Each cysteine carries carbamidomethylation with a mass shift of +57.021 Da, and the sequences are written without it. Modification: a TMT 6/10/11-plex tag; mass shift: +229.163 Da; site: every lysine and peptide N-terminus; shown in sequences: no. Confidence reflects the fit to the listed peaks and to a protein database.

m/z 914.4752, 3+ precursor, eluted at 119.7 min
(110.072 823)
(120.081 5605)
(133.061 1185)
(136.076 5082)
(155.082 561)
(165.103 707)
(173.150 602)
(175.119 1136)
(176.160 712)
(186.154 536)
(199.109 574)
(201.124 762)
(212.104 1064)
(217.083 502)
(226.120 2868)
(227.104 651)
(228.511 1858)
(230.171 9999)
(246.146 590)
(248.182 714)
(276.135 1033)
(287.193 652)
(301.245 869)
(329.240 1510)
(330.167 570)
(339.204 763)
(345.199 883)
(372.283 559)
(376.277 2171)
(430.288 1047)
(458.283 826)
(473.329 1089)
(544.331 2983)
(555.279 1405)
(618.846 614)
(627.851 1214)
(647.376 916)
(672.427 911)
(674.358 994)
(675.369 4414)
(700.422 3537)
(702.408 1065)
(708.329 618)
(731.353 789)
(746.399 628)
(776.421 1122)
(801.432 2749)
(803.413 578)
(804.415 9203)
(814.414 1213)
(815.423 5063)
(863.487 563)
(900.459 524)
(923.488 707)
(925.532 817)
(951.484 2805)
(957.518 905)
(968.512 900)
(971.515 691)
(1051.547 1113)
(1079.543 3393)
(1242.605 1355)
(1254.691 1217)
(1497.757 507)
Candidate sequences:
1. VTNMEFQYPGTSKPQITDIN - 99%
Calculated monoisotopic mass: 2740.4148 Da
Precursor mass error: -4.0 ppm
Intensity explained: 59%
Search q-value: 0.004
Protein: Elongation factor 3A (YEF3, P16521)
Location: 669-688
Observed mass: 2740.404 Da
Specificity: one end was not made by the enzyme
Identified fragments: 230.171 = intact tag | 804.415 = b5 | 120.081 = imm(F) | 136.076 = imm(Y) | 675.369 = b4 | 700.422 = internal PGTSK | 1079.543 = b7 | 544.331 = b3 | 951.484 = b6 | 329.240 = b1 | 555.279 = internal PQITD | 1242.605 = b8 | 133.061 = y1 | 776.421 = a5 | 1051.547 = a7 | 430.288 = b2 | 647.376 = a4 | 301.245 = a1 | 339.204 = internal PQI | 923.488 = a6 | 971.515 = b13²⁺ | 246.146 = y2 | 330.167 = internal ITD

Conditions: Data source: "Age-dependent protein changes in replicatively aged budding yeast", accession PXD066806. The sample derives from Saccharomyces cerevisiae. Conditions of this sample: strain: BY4743 (diploid); material: isolated nuclei. Proteins were digested with trypsin. The measurements were made on Q Exactive.